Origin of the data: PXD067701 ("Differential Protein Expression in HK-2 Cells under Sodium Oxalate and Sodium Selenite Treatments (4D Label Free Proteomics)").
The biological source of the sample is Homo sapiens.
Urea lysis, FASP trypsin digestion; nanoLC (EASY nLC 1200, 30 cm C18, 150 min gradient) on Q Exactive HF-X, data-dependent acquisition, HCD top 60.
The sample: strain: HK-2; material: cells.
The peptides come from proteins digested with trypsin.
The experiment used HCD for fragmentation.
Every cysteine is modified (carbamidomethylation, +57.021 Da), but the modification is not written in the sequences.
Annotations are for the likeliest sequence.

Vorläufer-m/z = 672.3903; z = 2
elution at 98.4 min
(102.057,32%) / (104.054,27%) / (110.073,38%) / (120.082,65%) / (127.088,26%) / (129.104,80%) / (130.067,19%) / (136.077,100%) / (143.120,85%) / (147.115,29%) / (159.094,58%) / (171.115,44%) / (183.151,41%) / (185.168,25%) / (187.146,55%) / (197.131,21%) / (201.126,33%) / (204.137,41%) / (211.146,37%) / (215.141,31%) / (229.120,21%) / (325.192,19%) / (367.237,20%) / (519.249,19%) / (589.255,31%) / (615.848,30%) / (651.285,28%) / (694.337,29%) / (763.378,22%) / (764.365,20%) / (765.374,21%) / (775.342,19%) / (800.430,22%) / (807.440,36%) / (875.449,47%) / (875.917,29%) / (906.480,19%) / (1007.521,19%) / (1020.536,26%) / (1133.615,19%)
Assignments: 102.057 -> imm(E), 120.082 -> imm(F), 129.104 -> y1-H2O+, 147.115 -> y1+, 183.151 -> a2+, 204.137 -> y2+, 211.146 -> b2+, 325.192 -> internal-PLN, 615.848 -> y11++, 694.337 -> y6+, 807.440 -> y7+, 906.480 -> y8+, 1020.536 -> y9+, 1133.615 -> y10+
Leading candidate: IPLNVLFVEDGK 99%
Modifications: none
Elemental formula: C63H102N14O18
Calculated mass: 1342.7497 Da
Error: +12.2 ppm
Share of listed intensity explained: 36%
From protein: AP-2 complex subunit beta (AP2B1, P63010)
Protein's organism: Homo sapiens
Measured neutral mass: 1342.766 Da
Termini: one end was not made by the enzyme
Residues the ladder does not order: F7-D10